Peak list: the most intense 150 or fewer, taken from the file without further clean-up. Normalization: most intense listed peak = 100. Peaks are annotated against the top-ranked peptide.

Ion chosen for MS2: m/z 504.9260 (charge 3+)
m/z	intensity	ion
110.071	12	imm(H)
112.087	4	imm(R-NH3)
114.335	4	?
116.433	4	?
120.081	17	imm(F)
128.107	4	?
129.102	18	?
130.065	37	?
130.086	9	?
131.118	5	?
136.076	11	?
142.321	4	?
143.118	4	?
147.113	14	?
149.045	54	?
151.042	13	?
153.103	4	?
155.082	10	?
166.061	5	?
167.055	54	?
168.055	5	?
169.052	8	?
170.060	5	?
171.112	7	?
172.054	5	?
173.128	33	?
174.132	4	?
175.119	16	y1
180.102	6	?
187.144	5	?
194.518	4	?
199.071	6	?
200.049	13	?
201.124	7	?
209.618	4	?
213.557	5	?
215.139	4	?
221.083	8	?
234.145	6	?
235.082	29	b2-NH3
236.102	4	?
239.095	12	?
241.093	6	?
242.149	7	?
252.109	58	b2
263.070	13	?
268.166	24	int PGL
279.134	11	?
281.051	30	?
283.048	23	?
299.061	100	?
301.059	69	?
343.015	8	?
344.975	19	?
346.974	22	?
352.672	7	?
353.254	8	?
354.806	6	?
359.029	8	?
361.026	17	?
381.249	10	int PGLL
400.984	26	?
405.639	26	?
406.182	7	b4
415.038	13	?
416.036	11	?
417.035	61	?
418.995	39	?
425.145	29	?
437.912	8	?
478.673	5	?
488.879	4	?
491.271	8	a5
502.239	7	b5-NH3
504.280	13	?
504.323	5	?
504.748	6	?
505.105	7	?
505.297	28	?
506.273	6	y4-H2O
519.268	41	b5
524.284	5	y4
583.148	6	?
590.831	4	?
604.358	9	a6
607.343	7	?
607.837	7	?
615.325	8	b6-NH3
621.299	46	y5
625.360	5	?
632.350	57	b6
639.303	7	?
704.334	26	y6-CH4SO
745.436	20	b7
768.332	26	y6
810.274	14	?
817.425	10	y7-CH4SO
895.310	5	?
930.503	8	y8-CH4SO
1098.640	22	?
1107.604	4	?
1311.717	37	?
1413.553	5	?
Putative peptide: NHPGLLLM[Oxidation]D[Dehydrated]TTFR
Reliability: 85%
Modifications: oxidation on M8 and dehydration on D9 | Chemical formula: C67H105N19O19S | Monoisotopic mass: 1511.7555 Da | Mass error: +0.5 ppm | Matched intensity: 28% | Protein's organism: Homo sapiens | Precursor neutral mass: 1511.756 Da

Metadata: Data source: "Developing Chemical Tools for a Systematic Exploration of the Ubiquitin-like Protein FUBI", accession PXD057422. The origin of the sample is Homo sapiens. Experimental condition: strain: HEK293T; material: cell lysate pulldown; extract: neutravidin affinity pulldown. The peptides result from digestion with trypsin. The instrument used was Orbitrap Exploris 480. Processing: isotope clusters collapsed and converted to charge 1; other peaks left as measured.